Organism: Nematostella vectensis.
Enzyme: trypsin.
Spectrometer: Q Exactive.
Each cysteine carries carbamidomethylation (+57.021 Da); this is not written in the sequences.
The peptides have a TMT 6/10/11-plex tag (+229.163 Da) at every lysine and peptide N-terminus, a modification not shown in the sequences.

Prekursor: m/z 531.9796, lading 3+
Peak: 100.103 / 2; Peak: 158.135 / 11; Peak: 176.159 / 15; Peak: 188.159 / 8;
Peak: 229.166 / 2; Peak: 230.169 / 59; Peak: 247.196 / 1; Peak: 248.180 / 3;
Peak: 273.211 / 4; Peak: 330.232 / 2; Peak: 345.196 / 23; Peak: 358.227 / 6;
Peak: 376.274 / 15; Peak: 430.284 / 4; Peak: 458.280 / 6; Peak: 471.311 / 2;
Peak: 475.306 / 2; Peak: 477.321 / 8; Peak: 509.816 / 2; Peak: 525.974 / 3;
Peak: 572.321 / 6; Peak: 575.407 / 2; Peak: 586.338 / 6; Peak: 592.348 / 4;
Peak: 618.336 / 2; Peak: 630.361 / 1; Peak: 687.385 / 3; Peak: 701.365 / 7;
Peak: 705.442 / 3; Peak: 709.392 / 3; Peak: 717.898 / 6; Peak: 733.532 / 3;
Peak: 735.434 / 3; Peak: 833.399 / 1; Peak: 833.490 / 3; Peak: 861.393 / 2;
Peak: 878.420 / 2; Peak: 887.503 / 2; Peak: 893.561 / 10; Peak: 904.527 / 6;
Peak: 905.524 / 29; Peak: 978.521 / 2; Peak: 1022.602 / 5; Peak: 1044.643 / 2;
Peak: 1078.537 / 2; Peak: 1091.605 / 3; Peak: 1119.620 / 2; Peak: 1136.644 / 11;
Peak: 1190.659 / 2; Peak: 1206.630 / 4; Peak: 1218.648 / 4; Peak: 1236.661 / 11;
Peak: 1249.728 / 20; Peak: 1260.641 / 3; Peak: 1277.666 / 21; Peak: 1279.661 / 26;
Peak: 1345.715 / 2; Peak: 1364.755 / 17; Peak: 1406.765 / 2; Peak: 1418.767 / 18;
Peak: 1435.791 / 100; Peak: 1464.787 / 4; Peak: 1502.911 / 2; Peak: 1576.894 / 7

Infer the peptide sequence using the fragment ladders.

The precursor ion (m/z 531.9796, charge 3+) has a neutral mass of 1592.917 Da.

The y ladder begins at 19.018 (water plus a proton) and is read from the C-terminus:
y1 376.274: +357.256 = K(+229.16)
y2 733.532: +357.258 = K(+229.16)
y3 893.561: +160.029 = C(+57.02)
y4 1022.602: +129.041 = E
y5 1136.644: +114.042 = N
y6 1249.728: +113.084 = L/I
The whole peptide (MH+) lies 344.20 above the last y ion, matching D with the terminal +229.16

From the N-terminus, the b series, with one proton (1.007) as its origin:
b1 345.196: +344.189 = D with the terminal +229.16
b2 458.280: +113.084 = L/I
b3 572.321: +114.041 = N
b4 701.365: +129.044 = E
b5 861.393: +160.028 = C(+57.02)
b6 1218.648: +357.255 = K(+229.16)
Between the last b ion and the whole peptide (MH+ - H2O): 357.27 = K(+229.16)

DINECKK, calculated mass 1592.916 Da, is the peptide that was matched. These steps cannot tell L from I.

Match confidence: firm, 99%
Peak labels: tag ion = 230.169, b1 = 345.196, y1 = 376.274, a2 = 430.284, b2 = 458.280, p-H2O^3+ = 525.974, b3 = 572.321, b4 = 701.365, y2 = 733.532, a5 = 833.399, b5 = 861.393, y3 = 893.561, y4 = 1022.602, y5-NH3 = 1119.620, y5 = 1136.644, a6 = 1190.659, b6 = 1218.648, y6 = 1249.728